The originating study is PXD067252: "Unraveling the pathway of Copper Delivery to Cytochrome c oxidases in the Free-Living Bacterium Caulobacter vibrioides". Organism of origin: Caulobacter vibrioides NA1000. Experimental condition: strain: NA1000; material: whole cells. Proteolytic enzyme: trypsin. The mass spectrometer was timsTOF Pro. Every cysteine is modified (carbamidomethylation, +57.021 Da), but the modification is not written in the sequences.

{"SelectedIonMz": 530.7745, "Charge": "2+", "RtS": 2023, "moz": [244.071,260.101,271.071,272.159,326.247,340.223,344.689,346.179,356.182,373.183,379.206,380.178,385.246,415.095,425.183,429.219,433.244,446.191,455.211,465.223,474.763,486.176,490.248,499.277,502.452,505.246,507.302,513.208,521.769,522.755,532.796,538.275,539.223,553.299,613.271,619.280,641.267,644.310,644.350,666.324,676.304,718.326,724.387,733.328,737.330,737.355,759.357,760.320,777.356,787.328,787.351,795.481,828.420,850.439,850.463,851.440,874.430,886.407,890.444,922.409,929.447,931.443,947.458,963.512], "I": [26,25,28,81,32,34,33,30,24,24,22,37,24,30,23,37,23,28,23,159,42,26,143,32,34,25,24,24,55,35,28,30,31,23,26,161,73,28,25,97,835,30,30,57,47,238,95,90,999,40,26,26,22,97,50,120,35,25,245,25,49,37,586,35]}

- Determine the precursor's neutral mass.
  By the relation M = (m/z − 1.00728) × 2, M is 1059.534 Da.

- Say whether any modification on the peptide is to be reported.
  No, none.

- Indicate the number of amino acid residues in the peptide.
  9 amino acid residues.

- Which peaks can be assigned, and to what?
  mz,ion
272.159,int(GLT)
380.178,y6-18^2+
385.246,b4
465.223,y8-18^2+
490.248,y3
521.769,prec-18^2+
553.299,b6-18
619.280,y4
676.304,y5
760.320,y6-17
777.356,y6
890.444,y7
929.447,y8-18
947.458,y8

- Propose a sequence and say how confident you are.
  1. LGLTGEWER, probability 99%

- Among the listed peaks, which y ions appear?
  y3, y4, y5, y6, y7 and y8.